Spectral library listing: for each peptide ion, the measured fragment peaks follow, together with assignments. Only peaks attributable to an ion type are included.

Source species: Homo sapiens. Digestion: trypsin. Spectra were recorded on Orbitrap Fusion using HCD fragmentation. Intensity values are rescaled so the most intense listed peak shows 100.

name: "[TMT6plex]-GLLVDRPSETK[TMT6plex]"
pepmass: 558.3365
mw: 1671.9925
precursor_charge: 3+
data:
  230.170: 96  # intact tag
  287.191: 30  # b1
  372.280: 21  # a2
  376.275: 40  # y1
  400.275: 51  # b2
  442.282: 38  # b6^2
  465.264: 21  # y6-NH3^2
  473.778: 89  # y6^2
  477.322: 53  # y2
  513.355: 100  # b3
  606.367: 34  # y3
  612.427: 41  # b4
  693.398: 56  # y4
  693.909: 22  # y10^2
  727.454: 97  # b5
  790.447: 82  # y5
  866.528: 33  # b6-NH3
Certainty: 99%

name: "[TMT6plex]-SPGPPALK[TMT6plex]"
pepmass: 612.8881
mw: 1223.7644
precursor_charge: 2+
data:
  155.081: 14  # int. PG
  230.170: 100  # intact tag
  252.134: 4  # int. PGP
  289.206: 30  # a1
  317.201: 60  # b1
  329.230: 13  # y4^2
  376.274: 34  # y1
  377.753: 24  # y5^2
  379.234: 3  # int. PPAL
  420.224: 7  # int. PGPPA
  454.794: 5  # y7^2
  471.274: 15  # b3
  489.361: 16  # y2
  533.302: 7  # int. PGPPAL
  560.399: 7  # y3
  603.885: 4  # p-H2O^2
  657.446: 30  # y4
  708.426: 4  # a6
  736.411: 8  # b6
  754.498: 35  # y5
  811.520: 15  # y6
  849.494: 6  # b7
  908.574: 58  # y7
Certainty: 99%

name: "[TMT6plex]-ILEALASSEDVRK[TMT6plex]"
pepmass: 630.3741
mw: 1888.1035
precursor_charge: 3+
data:
  185.128: 4  # int. AL
  230.169: 70  # intact tag
  243.133: 3  # int. LE
  314.172: 4  # int. LEA
  315.258: 20  # a1
  316.225: 100  # y3^2
  343.253: 21  # b1
  373.738: 4  # y4^2
  376.274: 17  # y1
  456.337: 10  # b2
  515.349: 12  # y2-NH3
  557.385: 4  # a3
  585.376: 18  # b3
  614.413: 6  # y3-NH3
  617.352: 4  # y9^2
  624.701: 4  # p-NH3^3
  652.870: 11  # y10^2
  656.416: 34  # b4
  717.395: 4  # y11^2
  729.448: 5  # y4-NH3
  769.506: 13  # b5
  773.932: 23  # y12^2
  840.535: 13  # b6
  927.574: 4  # b7
  1032.555: 4  # y7-NH3
  1033.557: 4  # y7-NH3 iso1
  1049.568: 7  # y7
  1120.614: 8  # y8
  1258.656: 18  # b10
  1433.774: 5  # y11
Certainty: 99%

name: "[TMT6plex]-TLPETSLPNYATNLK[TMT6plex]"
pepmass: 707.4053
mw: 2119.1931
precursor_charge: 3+
data:
  136.075: 44  # imm Y
  184.108: 15  # int. PN-CO
  212.102: 88  # int. PN
  216.098: 8  # int. TN
  227.103: 7  # int. PE
  230.170: 82  # intact tag
  331.217: 30  # b1
  375.166: 30  # int. PNY
  376.274: 97  # y1
  416.306: 10  # a2
  444.301: 100  # b2
  489.359: 43  # y2
  586.373: 8  # y3-NH3
  603.401: 45  # y3
  670.396: 35  # b4
  704.449: 61  # y4
  743.454: 6  # a5
  753.434: 12  # b5-H2O
  758.461: 7  # y5-NH3
  771.441: 24  # b5
  775.486: 42  # y5
  830.480: 18  # a6
  840.464: 55  # b6-H2O
  858.475: 75  # b6
  938.549: 17  # y6
  943.565: 21  # a7
  953.550: 18  # b7-H2O
  971.559: 43  # b7
  1052.588: 9  # y7
  1132.618: 7  # y8-NH3
  1149.644: 22  # y8
  1182.652: 7  # b9
Certainty: 99%

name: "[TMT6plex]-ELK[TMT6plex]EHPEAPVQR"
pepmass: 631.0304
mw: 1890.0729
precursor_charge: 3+
data:
  158.093: 11  # y1-NH3
  175.119: 39  # y1
  230.170: 100  # intact tag
  359.214: 7  # b1
  479.802: 7  # b4^2
  499.299: 6  # y4
  548.334: 21  # b5^2
  570.335: 17  # y5
  661.374: 9  # b7^2
  796.429: 26  # y7
  933.490: 6  # y8
Certainty: 99%

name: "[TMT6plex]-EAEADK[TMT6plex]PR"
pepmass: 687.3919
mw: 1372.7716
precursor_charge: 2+
data:
  175.118: 35  # y1
  230.170: 100  # intact tag
  272.170: 19  # y2
  331.216: 18  # a1
  359.213: 30  # b1
  402.256: 7  # a2
  430.248: 8  # b2
  531.291: 9  # a3
  551.814: 8  # b6^2
  559.292: 13  # b3
  612.403: 16  # y3-NH3
  629.430: 72  # y3
  678.382: 12  # p-H2O^2
  678.882: 81  # p-NH3^2
  745.355: 64  # b5
  815.498: 19  # y5
  944.527: 9  # y6
  998.557: 7  # y7-NH3
  1015.569: 26  # y7
  1182.623: 7  # b7-NH3
Certainty: 99%